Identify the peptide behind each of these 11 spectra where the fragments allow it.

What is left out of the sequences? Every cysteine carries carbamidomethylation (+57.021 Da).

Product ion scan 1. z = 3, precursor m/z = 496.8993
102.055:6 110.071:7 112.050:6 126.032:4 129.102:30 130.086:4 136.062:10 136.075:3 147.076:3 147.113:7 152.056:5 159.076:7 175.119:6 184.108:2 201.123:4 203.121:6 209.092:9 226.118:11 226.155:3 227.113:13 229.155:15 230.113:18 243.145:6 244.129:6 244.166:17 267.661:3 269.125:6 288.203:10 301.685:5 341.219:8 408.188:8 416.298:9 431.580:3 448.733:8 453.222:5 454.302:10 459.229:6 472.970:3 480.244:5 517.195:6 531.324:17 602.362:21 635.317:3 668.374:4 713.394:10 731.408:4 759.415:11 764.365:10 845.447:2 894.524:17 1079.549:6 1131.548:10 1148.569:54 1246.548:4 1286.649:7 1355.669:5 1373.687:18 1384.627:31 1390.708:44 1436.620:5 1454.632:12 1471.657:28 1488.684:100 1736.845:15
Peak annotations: 175.119 is y1; 288.203 is y2; 416.298 is y3; 531.324 is y4; 602.362 is y5; 301.685 is y5(2+); 731.408 is y6; 845.447 is y7; 1079.549 is y9; 1246.548 is y10; 243.145 is b2; 713.394 is y6-H2O; 1148.569 is y10-H3PO4; 226.118 is b2-NH3; 1488.684 is precursor; 102.055 is imm E
Best candidate: NKS[Phospho]FSNEADKIR
Reliability: 90%
Runners-up: NKSFS[Phospho]NEADKIR (prob. 5%)

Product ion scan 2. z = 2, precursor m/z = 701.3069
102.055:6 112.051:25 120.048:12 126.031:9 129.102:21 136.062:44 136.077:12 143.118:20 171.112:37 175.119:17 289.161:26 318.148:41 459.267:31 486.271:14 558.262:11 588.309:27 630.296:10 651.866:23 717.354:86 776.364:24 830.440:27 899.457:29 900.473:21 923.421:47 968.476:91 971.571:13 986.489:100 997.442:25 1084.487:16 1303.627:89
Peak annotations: 175.119 is y1; 289.161 is y2; 459.267 is y4; 588.309 is y5; 717.354 is y6; 830.440 is y7; 997.442 is y8; 171.112 is b2; 318.148 is b3; 899.457 is y8-H3PO4; 986.489 is y9-H3PO4; 143.118 is a2; 102.055 is imm E
Best candidate: GLM[Oxidation]SS[Phospho]IEEGLNR
Reliability: 98%

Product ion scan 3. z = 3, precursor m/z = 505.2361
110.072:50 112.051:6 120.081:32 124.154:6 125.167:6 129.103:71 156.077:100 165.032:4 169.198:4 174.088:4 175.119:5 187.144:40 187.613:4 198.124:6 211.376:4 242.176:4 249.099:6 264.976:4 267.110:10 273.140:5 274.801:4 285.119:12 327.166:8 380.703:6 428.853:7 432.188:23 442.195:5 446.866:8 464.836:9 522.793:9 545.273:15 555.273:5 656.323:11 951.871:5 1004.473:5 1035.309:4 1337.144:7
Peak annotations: 156.077 is y1; 285.119 is y2; 432.188 is y3; 545.273 is y4; 273.140 is y4(2+); 380.703 is y6(2+); 1004.473 is y8; 656.323 is b6-H3PO4; 267.110 is a2; 110.072 is imm H; 120.081 is imm F
Best candidate: T[Phospho]LSKEDSKIFEH
Reliability: 65%
Runners-up: TLS[Phospho]KEDSKIFEH (prob. 30%)

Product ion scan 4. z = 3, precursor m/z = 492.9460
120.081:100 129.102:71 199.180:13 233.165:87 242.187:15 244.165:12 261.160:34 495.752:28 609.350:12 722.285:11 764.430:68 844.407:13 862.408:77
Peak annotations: 244.165 is y2; 862.408 is y8; 495.752 is y9(2+); 261.160 is b2; 129.102 is y1-H2O; 764.430 is y8-H3PO4; 844.407 is y8-H2O; 233.165 is a2; 242.187 is int. LK; 120.081 is imm F
Best candidate: FLILKPTGPVS[Phospho]PK
Reliability: 80%
Runners-up: FLILKPT[Phospho]GPVSPK (prob. 10%)

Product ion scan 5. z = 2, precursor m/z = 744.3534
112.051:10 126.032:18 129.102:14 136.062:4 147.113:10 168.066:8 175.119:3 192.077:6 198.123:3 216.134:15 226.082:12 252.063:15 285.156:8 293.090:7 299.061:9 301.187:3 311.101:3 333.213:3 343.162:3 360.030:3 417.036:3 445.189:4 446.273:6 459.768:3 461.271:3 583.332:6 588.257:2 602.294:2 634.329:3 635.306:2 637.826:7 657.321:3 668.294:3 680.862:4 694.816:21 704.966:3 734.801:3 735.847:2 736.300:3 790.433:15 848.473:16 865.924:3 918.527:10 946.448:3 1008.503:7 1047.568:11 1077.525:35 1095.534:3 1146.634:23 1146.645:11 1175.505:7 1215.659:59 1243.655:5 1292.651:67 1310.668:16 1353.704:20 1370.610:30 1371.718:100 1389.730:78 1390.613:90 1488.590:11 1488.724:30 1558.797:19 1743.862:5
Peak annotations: 147.113 is y1; 333.213 is y3; 461.271 is y4; 790.433 is y7; 918.527 is y8; 459.768 is y8(2+); 1047.568 is y9; 1146.634 is y10; 129.102 is y1-H2O; 1215.659 is y11-H2O; 343.162 is b4-H3PO4; 735.847 is precursor-NH3(2+)
Best candidate: S[Phospho]SSVEKTEVQSVK
Reliability: 80%
Runners-up: SSS[Phospho]VEKTEVQSVK (prob. 20%)

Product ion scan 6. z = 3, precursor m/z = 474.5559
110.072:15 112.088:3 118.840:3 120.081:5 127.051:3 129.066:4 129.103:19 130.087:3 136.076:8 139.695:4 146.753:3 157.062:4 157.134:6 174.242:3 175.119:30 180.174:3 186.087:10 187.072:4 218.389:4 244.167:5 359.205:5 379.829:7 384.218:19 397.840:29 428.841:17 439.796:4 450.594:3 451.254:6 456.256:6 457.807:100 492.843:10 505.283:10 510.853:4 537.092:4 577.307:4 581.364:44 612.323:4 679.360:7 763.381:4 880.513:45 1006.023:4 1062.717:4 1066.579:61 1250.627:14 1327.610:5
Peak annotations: 175.119 is y1; 581.364 is y4; 384.218 is y6(2+); 880.513 is y7; 505.283 is y8(2+); 1066.579 is y9; 577.307 is y10(2+); 451.254 is y3-NH3; 679.360 is y5-NH3; 187.072 is int. GE; 110.072 is imm H; 112.088 is imm R-NH3
Best candidate: TS[Phospho]SGELADIHRR
Reliability: 50%
Runners-up: T[Phospho]SSGELADIHRR (prob. 45%)

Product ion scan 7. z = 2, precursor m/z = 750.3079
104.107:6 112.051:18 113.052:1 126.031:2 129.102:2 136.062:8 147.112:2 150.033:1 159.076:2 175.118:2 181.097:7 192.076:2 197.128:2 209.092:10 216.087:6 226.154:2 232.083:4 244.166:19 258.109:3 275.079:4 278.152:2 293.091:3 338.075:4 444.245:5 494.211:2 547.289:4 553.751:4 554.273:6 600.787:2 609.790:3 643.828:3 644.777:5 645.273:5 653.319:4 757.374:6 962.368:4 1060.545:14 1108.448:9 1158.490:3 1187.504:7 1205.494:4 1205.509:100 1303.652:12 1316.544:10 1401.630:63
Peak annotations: 147.112 is y1; 244.166 is y2; 444.245 is y4; 757.374 is y7; 1108.448 is y10; 1205.509 is y11; 129.102 is y1-H2O; 226.154 is y2-H2O; 1187.504 is y11-H2O; 554.273 is y11-H3PO4(2+); 644.777 is y12-H3PO4(2+); 197.128 is b2-H3PO4; 645.273 is y12-H3PO4(2+) 13C
Best candidate: IT[Phospho]PPSS[Phospho]PTDAEPK
Reliability: 80%
Runners-up: IT[Phospho]PPS[Phospho]SPTDAEPK (prob. 20%)

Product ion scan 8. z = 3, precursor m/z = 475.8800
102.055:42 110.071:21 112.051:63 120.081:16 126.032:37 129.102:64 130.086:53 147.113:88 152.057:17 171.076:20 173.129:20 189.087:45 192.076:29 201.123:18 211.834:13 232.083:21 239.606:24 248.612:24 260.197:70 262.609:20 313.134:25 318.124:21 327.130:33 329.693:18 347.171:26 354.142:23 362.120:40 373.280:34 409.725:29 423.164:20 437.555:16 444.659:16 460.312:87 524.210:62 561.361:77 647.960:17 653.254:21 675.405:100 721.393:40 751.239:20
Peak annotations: 147.113 is y1; 260.197 is y2; 373.280 is y3; 460.312 is y4; 561.361 is y5; 675.405 is y6; 354.142 is b3; 129.102 is y1-H2O; 130.086 is y1-NH3; 329.693 is y6-NH3(2+); 423.164 is b4-H3PO4; 524.210 is b5-H3PO4; 262.609 is b5-H3PO4(2+); 653.254 is b6-H3PO4; 327.130 is b6-H3PO4(2+); 189.087 is a2; 173.129 is int. SL-CO; 201.123 is int. SL; 102.055 is imm E; 110.071 is imm H
Best candidate: SEHS[Phospho]TENTSLIK
Reliability: 85%
Runners-up: SEHST[Phospho]ENTSLIK (prob. 5%); S[Phospho]EHSTENTSLIK (prob. 5%)

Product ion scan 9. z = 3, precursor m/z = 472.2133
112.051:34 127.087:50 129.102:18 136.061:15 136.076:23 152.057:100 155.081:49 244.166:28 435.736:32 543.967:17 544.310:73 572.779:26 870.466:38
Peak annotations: 244.166 is y2; 544.310 is y5; 155.081 is b2; 129.102 is y1-H2O; 870.466 is y9-H3PO4; 435.736 is y9-H3PO4(2+); 127.087 is a2; 136.076 is imm Y
Best candidate: GPEYSGS[Phospho]IDGKPK
Reliability: 45%
Runners-up: GPEYS[Phospho]GSIDGKPK (prob. 45%)

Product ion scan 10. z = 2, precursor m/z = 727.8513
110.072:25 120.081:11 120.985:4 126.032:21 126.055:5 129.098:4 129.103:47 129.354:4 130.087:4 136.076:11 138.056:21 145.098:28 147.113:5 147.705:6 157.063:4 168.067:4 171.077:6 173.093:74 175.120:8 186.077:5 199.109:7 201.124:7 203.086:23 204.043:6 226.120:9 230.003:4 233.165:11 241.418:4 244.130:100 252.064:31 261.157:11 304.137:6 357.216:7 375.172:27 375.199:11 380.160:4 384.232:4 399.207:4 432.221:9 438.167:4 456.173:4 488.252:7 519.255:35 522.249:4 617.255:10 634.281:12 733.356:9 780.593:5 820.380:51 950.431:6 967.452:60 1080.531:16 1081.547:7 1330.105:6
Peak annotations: 147.113 is y1; 261.157 is y2; 375.199 is y3; 432.221 is y4; 519.255 is y5; 634.281 is y6; 733.356 is y7; 820.380 is y8; 967.452 is y9; 1080.531 is y10; 173.093 is b2; 244.130 is b3; 375.172 is b4; 488.252 is b5; 129.103 is y1-H2O; 130.087 is y1-NH3; 617.255 is y6-NH3; 950.431 is y9-NH3; 226.120 is b3-H2O; 145.098 is a2; 203.086 is int. AM; 120.081 is imm F
Best candidate: TAAMLFSVDSGNNK
Reliability: 99%

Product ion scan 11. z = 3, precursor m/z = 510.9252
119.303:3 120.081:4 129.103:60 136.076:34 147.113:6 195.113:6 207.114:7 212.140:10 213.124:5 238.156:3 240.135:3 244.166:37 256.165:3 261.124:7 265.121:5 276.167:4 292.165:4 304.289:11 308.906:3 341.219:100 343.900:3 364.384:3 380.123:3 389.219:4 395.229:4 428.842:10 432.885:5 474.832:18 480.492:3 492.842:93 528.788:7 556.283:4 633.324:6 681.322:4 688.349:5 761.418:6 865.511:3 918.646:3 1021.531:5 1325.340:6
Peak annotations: 147.113 is y1; 244.166 is y2; 341.219 is y3; 633.324 is y5; 761.418 is y6; 1021.531 is y8; 129.103 is y1-H2O; 212.140 is b2-H2O; 213.124 is b2-NH3; 380.123 is b3-NH3; 195.113 is int. PP; 261.124 is int. PY; 292.165 is int. YK; 389.219 is int. PYK; 681.322 is int. PYKYE; 136.076 is imm Y
Best candidate: KTS[Phospho]LPYKYEPPK
Reliability: 80%
Runners-up: KT[Phospho]SLPYKYEPPK (prob. 15%); KTSLPY[Phospho]KYEPPK (prob. 5%)

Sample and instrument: The material is from Exaiptasia diaphana. Phosphoproteomics of the sea anemone Aiptasia comparing aposymbiotic (symbiont-free) and symbiotic anemones. Urea lysis, FASP trypsin/Lys-C digestion, high pH reversed-phase fractionation, TiO2 phosphopeptide enrichment, nanoLC on C18 with Q Exactive HF (DDA) or Orbitrap Fusion Lumos (DIA). The peptides come from proteins digested with trypsin. Fragment peaks have been charge-reduced to 1+ wherever their charge could be determined.